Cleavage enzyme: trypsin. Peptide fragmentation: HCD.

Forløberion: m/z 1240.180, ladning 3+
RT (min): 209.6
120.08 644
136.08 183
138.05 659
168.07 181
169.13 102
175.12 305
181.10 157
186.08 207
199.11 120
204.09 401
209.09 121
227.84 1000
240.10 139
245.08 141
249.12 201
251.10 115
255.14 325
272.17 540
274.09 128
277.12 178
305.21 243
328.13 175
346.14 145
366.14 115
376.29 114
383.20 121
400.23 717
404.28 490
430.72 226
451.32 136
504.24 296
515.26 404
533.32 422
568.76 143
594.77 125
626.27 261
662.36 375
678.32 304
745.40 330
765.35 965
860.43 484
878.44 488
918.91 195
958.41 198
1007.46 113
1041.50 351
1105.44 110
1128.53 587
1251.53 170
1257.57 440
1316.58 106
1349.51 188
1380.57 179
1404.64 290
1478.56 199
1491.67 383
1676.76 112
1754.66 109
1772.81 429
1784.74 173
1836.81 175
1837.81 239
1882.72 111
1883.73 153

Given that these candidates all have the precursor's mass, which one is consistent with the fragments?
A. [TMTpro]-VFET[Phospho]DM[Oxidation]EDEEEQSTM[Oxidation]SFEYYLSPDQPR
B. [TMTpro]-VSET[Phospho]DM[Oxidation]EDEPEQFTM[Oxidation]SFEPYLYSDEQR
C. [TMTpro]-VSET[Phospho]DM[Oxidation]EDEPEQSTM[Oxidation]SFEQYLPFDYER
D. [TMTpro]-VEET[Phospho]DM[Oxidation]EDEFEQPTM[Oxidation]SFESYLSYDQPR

Answer: D
b and y ions matched to peaks: 9 for A, 2 for B, 2 for C and 23 for D.

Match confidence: firm
What each peak is:
175.12 y1 +R
272.17 y2 +P
400.23 y3 +Q
515.26 y4 +D
678.32 y5 +Y
765.35 y6 +S
878.44 y7 +L
1041.50 y8 +Y
1128.53 y9 +S
1257.57 y10 +E
1404.64 y11 +F
1491.67 y12 +S
1836.81 y15 +PTM[Oxidation]
918.91 y15^2
404.28 b1 +[TMTpro]-V
533.32 b2 +E
662.36 b3 +E
958.41 b5 +T[Phospho]D
1105.44 b6 +M[Oxidation]
1349.51 b8 +ED
1478.56 b9 +E
1754.66 b11 +FE
1882.72 b12 +Q
255.14 y2-17
383.20 y3-17
249.12 y4-18^2
430.72 y7-18^2
1772.81 y15-64
745.40 b4-98
860.43 b5-98
1007.46 b6-98
1251.53 b8-98
1380.57 b9-98
1784.74 b12-98
376.29 a1
181.10 internal PT-18
199.11 internal PT
245.08 internal ED
251.10 internal SY
277.12 internal EF
328.13 internal PTM[Oxidation]-18
346.14 internal PTM[Oxidation]
120.08 imm(F)
136.08 imm(Y)
305.21 cleaved tag
1837.81 y15 iso1
1883.73 b12 iso1